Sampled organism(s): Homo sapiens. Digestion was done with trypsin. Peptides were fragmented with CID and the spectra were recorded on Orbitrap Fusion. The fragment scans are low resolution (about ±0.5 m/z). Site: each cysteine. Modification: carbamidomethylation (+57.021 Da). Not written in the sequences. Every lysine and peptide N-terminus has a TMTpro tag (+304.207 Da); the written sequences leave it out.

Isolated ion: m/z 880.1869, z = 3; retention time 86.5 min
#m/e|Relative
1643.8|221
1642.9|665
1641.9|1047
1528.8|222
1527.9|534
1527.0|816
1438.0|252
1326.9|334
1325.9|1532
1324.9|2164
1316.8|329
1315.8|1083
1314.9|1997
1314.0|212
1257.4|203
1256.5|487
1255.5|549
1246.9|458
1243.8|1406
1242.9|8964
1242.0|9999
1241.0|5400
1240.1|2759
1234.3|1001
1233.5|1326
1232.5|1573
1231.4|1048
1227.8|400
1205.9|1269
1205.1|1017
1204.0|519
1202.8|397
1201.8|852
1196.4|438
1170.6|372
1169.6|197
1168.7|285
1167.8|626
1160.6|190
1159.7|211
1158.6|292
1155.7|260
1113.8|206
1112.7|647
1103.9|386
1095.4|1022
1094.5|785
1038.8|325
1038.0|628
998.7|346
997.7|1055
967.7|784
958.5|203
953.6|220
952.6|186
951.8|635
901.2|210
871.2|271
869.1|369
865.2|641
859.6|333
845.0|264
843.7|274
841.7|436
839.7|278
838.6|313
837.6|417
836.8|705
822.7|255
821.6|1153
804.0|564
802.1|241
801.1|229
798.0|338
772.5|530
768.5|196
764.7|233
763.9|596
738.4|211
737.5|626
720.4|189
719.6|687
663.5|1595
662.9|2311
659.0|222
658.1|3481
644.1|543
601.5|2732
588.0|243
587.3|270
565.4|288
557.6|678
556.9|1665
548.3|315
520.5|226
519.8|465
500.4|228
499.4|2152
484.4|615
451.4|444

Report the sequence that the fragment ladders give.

The uncharged mass of the precursor at m/z 880.1869 (3+) is 2637.539 Da.

The y ladder begins at 19.018 (water plus a proton) and is read from the C-terminus:
y1 451.4: +432.4 = K(+304.21)
y2 565.4: +114.0 = N
y3 997.7: +432.3 = K(+304.21)
y4 1112.7: +115.0 = D
y5 1227.8: +115.1 = D
y6 1324.9: +97.1 = P
y7 1438.0: +113.1 = L/I
Step from the final y ion to the whole peptide (MH+): 1200.5 = an unassigned stretch

Starting from a proton (1.007), the b series reads from the N-terminus:
b1 737.5: +736.5 = K(+304.21) with the terminal +304.21
b3 967.7: +230.2 = tentatively D + D, or E + T, or M + V, order unknown
b5 1201.8: +234.1 = tentatively A + Y, or F + S, or H + P, or M(+15.99) + S, order unknown
b6 1314.9: +113.1 = L/I
b8 1527.0: +212.1 = tentatively D + P, or L/I + V, order unknown
b9 1641.9: +114.9 = D
From the final b ion to the whole peptide (MH+ minus water): 978.6 = an unassigned stretch

So far the sequence reads K{230.2}{234.1}LPDDKNK, with masses in place of the unread parts. Mass does not tell L from I, so L stands for either.

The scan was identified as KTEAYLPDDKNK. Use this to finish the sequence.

230.2 = TE (calculated 230.090)
234.1 = AY (calculated 234.100)
Total: 2637.548 Da calculated, 2637.539 Da from the precursor.

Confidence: 99%
Fragment ions: y1 451.4; y2 565.4; y3 997.7; y3++ 499.4; y4 1112.7; y4++ 556.9; y5 1227.8; y6 1324.9; y6++ 662.9; y7 1438.0; y7++ 719.6; y8++ 801.1; y9++ 836.8; y10++ 901.2; y11++ 951.8; b1 737.5; b3 967.7; b5 1201.8; b5++ 601.5; b6 1314.9; b6++ 658.1; b8 1527.0; b9 1641.9; b9++ or b2-NH3 821.6; b1 isotope 738.4; y3 isotope 998.7; y4 isotope 1113.8; b5 isotope 1202.8; b6 isotope 1315.8; y6 isotope 1325.9; b8 isotope 1527.9; b9 isotope 1642.9